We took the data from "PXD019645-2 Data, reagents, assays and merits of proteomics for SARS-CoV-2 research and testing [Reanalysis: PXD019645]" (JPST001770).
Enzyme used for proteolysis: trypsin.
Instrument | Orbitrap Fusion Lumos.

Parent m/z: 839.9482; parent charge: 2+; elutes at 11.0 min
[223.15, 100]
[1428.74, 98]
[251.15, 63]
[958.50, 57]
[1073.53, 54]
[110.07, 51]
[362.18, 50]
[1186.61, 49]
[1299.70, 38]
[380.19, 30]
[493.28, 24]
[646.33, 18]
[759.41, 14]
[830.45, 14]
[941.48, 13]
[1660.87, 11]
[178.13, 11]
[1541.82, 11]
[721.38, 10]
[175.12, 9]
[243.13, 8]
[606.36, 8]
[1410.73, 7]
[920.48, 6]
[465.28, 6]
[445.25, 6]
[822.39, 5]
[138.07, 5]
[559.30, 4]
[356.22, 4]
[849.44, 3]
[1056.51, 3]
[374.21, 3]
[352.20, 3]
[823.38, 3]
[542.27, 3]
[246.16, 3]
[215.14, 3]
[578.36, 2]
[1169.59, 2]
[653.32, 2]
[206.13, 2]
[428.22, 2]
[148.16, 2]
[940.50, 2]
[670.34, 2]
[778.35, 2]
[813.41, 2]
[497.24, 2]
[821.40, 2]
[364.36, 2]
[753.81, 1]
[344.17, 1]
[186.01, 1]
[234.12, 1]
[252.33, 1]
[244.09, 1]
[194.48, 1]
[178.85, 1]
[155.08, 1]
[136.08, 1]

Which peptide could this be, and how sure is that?
HIEILDQALSNAQAR, 99%

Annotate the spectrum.
110.07 [Imm-H] | 175.12 [y1] | 215.14 [int(IE-CO)] | 223.15 [a2] | 243.13 [int(IE)] | 244.09 [int(DQ)] | 246.16 [y2] | 251.15 [b2] | 352.20 [a3] | 356.22 [int(IEI)] | 362.18 [b3-H2O] | 374.21 [y3] | 380.19 [b3] | 445.25 [y4] | 465.28 [a4] | 493.28 [b4] | 542.27 [y5-NH3] | 559.30 [y5] | 578.36 [a5] | 606.36 [b5] | 646.33 [y6] | 721.38 [b6] | 759.41 [y7] | 813.41 [y8-NH3] | 830.45 [y8] | 849.44 [b7] | 920.48 [b8] | 940.50 [y9-H2O] | 941.48 [y9-NH3] | 958.50 [y9] | 1056.51 [y10-NH3] | 1073.53 [y10] | 1169.59 [y11-NH3] | 1186.61 [y11] | 1299.70 [y12] | 1410.73 [y13-H2O] | 1428.74 [y13] | 1541.82 [y14]

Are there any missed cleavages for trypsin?
It has none.